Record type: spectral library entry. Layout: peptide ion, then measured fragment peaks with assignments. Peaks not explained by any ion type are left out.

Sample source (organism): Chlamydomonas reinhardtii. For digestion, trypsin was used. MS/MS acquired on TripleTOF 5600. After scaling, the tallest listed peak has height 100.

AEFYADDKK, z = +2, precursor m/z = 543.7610
120.082 50 F immonium
136.074 50 Y immonium
173.093 50 a2
348.161 50 b3
505.263 50 y4
576.288 50 y5
886.430 100 y7
Reliability: probable, 95%